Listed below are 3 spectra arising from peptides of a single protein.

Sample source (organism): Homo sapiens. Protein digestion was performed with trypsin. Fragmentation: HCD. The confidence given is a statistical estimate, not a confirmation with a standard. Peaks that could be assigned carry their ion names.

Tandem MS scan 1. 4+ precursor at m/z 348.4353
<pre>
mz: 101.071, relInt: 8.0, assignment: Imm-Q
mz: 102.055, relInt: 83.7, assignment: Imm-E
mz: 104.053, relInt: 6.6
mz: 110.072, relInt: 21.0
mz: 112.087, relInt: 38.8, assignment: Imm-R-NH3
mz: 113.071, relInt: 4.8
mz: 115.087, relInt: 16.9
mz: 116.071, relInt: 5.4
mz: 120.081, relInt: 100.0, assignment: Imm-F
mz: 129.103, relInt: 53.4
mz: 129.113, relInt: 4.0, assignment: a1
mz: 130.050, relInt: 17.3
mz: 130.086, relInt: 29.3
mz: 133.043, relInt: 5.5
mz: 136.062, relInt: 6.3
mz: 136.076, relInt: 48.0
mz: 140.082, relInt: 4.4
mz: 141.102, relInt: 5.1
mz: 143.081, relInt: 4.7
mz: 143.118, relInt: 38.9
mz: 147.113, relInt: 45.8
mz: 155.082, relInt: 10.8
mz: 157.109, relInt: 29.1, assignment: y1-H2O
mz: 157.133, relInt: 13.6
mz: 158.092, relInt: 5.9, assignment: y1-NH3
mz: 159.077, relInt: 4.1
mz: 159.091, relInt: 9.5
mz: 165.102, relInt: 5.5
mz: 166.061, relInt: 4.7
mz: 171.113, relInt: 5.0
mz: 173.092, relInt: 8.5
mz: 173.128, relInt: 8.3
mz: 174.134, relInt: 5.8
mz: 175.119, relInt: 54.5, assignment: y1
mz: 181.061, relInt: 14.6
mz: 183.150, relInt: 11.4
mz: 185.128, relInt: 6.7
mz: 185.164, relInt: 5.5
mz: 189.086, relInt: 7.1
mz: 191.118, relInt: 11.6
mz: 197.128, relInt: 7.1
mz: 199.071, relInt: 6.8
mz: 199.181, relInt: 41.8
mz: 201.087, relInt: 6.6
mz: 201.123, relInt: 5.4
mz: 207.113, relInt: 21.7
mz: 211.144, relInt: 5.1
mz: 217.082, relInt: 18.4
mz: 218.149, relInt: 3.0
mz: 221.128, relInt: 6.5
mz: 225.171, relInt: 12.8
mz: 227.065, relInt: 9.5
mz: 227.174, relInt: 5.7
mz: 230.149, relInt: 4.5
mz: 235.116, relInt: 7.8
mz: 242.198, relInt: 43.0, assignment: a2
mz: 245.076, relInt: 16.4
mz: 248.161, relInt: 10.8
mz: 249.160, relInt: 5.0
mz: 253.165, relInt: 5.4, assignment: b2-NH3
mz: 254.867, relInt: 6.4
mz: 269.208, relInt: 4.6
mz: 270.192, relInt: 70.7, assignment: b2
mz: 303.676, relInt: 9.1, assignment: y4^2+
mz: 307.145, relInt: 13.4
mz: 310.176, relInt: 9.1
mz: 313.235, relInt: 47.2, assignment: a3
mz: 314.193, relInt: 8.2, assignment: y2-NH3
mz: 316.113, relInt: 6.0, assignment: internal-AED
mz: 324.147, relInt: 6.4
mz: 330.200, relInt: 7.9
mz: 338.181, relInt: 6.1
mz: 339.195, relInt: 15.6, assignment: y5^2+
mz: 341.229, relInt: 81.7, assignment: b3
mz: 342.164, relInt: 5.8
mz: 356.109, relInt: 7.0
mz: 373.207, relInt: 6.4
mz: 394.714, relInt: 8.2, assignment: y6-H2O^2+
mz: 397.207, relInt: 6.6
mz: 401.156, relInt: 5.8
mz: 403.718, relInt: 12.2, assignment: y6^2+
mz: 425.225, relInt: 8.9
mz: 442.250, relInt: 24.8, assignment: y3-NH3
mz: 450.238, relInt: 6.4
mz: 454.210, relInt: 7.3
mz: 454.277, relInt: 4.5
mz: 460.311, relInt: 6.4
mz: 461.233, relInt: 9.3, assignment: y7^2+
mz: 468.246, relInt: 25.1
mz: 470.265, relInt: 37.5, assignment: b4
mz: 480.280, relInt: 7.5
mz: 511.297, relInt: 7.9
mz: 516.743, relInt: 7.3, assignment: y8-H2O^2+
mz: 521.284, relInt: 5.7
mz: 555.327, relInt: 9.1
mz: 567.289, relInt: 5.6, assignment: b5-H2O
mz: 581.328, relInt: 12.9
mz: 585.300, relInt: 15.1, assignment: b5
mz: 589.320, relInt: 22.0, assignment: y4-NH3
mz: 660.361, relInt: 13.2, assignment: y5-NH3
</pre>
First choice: RLAEDEAFQRR
Posterior probability: 99%

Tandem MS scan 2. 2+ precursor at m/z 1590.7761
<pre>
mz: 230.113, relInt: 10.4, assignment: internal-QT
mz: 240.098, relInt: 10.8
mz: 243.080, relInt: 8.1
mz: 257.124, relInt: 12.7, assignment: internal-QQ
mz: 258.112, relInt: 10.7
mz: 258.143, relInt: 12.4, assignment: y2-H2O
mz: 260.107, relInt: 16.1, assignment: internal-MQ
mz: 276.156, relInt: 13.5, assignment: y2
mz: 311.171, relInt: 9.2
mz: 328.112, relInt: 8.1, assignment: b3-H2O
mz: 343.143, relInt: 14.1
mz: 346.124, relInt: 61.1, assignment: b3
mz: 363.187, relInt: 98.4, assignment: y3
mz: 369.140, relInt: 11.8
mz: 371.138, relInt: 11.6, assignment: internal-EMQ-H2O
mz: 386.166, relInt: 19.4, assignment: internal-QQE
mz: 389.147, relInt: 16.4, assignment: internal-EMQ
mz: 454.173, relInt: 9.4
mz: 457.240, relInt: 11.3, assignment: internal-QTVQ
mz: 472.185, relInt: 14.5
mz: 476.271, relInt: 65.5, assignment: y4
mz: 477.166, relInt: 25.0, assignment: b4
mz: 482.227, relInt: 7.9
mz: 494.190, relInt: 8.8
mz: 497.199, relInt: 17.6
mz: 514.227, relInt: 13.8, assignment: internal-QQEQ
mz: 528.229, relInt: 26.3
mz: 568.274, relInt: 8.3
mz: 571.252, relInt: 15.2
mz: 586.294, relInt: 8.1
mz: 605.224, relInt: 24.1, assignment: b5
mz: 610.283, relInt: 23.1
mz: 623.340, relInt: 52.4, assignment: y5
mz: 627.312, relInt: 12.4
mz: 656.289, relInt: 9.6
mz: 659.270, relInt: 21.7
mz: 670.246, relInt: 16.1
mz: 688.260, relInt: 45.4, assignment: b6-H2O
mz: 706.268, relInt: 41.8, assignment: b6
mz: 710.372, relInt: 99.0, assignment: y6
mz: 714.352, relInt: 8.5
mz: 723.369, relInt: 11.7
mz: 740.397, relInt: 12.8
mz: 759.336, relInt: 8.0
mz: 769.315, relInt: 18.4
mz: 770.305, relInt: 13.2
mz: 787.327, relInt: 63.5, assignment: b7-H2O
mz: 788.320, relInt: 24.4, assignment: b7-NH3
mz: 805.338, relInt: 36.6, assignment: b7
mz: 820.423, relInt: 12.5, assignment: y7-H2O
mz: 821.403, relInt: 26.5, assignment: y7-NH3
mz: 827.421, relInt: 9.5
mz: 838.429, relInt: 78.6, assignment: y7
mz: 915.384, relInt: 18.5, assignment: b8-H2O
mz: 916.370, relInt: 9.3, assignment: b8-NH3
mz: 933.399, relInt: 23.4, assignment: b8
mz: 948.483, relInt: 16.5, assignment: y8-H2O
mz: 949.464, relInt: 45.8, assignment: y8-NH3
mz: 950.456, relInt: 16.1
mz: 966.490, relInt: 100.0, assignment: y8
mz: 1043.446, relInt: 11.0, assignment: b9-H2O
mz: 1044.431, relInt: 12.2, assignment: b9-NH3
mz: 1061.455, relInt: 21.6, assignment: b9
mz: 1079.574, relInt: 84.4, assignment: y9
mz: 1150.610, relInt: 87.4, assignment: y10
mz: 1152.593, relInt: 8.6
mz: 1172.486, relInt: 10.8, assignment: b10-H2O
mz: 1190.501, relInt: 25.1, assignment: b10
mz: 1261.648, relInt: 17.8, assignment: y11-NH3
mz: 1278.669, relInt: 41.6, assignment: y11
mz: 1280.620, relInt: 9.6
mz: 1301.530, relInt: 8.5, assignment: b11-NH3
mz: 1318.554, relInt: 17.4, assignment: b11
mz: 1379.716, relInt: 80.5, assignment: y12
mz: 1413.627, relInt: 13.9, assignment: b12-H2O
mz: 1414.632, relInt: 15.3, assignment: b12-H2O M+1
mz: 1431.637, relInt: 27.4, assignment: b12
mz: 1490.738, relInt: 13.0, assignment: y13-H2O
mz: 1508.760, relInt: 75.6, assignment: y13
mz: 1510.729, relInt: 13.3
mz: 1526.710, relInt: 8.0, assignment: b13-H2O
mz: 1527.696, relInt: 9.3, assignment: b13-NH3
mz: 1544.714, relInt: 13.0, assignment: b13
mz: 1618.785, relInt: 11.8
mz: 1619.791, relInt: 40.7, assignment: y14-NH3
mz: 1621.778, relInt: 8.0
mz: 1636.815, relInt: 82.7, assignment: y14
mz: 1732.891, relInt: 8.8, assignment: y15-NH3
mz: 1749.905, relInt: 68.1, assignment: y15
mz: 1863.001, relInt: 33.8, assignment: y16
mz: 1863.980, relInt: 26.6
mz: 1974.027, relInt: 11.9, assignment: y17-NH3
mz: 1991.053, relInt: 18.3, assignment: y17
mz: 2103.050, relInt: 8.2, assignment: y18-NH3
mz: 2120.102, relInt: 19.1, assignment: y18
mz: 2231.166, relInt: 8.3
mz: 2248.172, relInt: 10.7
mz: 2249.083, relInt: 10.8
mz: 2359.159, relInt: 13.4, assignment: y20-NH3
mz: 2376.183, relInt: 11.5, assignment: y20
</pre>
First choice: SEEMQTVQQEQLLQETQALQQSFLSEK
Posterior probability: 99%

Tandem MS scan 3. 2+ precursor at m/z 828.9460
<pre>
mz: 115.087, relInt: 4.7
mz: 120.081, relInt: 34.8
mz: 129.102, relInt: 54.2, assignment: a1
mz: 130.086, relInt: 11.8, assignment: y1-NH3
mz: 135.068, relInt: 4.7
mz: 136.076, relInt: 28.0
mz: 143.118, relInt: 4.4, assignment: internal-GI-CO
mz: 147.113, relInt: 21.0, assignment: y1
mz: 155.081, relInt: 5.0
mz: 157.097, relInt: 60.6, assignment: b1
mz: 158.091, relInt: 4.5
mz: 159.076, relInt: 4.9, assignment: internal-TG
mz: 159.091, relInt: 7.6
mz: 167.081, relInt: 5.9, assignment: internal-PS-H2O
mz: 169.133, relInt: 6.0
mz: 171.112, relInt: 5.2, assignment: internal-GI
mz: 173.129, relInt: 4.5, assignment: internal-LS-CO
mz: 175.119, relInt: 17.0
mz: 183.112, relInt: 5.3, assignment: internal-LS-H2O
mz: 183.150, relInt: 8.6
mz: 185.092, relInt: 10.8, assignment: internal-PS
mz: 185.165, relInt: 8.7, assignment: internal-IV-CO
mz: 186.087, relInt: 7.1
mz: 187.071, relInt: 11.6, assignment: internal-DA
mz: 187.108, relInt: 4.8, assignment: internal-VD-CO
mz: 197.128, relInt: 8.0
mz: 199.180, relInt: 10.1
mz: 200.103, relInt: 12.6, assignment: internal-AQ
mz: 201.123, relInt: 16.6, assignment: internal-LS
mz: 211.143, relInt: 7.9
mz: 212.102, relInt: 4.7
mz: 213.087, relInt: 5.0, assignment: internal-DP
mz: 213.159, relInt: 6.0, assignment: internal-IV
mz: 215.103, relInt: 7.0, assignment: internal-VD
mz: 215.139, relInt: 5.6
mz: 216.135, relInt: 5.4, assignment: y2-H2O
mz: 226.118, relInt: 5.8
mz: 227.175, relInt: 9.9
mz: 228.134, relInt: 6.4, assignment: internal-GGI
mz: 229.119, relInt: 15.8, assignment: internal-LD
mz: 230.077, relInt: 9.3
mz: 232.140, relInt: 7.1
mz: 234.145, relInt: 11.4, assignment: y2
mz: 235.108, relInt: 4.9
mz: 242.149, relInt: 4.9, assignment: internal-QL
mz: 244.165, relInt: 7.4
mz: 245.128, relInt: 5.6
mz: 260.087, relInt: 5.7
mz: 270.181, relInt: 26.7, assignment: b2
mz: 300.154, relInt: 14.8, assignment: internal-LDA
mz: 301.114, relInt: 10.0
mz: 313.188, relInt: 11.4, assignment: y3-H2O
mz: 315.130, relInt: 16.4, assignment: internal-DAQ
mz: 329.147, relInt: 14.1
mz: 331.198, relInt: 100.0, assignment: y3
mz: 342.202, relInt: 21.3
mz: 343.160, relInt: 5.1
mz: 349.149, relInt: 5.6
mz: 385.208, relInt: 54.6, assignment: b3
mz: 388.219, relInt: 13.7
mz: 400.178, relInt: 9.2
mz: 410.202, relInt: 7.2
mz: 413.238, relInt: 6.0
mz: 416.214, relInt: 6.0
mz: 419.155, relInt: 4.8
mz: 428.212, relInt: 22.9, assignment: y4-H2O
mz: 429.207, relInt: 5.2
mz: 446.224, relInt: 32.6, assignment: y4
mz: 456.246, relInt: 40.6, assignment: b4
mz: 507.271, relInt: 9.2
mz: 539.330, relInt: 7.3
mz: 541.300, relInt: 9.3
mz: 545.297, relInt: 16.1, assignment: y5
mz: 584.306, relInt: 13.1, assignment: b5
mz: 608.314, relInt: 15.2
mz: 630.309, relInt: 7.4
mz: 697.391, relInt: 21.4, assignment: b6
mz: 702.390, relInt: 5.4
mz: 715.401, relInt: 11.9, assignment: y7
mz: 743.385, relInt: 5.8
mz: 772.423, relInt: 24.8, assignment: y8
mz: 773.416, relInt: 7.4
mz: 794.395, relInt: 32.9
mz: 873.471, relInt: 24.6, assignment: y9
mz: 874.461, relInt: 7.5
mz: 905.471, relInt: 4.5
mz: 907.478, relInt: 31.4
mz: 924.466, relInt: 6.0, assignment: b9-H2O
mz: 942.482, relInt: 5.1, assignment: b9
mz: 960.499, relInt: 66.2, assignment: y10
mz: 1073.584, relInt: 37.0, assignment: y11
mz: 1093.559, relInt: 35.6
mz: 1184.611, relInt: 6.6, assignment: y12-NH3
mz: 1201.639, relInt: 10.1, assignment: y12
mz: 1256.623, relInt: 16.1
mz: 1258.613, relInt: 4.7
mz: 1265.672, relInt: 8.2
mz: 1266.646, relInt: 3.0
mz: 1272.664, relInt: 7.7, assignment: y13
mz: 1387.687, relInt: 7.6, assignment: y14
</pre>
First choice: (+43.01)-LLDAQLSTGGIVDPSK
Posterior probability: 99%

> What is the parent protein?
Plectin (PLEC, Q15149).